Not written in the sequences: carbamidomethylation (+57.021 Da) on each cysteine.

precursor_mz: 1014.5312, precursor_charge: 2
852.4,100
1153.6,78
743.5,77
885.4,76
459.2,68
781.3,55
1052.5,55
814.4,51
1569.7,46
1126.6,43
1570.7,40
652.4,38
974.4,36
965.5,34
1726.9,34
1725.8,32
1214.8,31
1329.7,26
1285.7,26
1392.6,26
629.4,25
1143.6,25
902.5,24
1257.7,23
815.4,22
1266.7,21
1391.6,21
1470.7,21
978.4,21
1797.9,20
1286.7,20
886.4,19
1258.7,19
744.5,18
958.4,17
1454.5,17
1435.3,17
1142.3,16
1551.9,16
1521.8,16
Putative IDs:
#1 IAESVAEAMIQAANAVGVAGR [99%]
Modified residues: none; Formula: C85H146N26O29S; Mass error: +0.4 ppm; Explained intensity: 54%; Bond coverage: 9 of 20; From protein: Homoserine kinase (TCDM_02119, V5BMT3); Location: 288-308; Observed mass: 2027.048 Da
Peaks accounted for: 459.2 -> y5, 743.5 -> y8, 814.4 -> y9, 885.4 -> y10, 1126.6 -> y12, 1257.7 -> y13, 958.4 -> y20(2+), 902.5 -> b9, 1143.6 -> b11, 1285.7 -> b13, 1470.7 -> b15, 1569.7 -> b16, 1725.8 -> b18, 1551.9 -> b16-H2O, 629.4 -> y7 or y13(2+), 744.5 -> y8 isotope, 815.4 -> y9 isotope, 886.4 -> y10 isotope, 1258.7 -> y13 isotope, 1286.7 -> b13 isotope, 1570.7 -> b16 isotope, 1726.9 -> b18 isotope

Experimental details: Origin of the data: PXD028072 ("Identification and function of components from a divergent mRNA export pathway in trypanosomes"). organism=Trypanosoma cruzi Dm28c. Experimental condition: strain: Dm28c; genotype: wild type. Enzyme: trypsin. Acquisition was done on LTQ Orbitrap XL ETD. Low-resolution MS/MS; allow 0.5 m/z on fragment masses.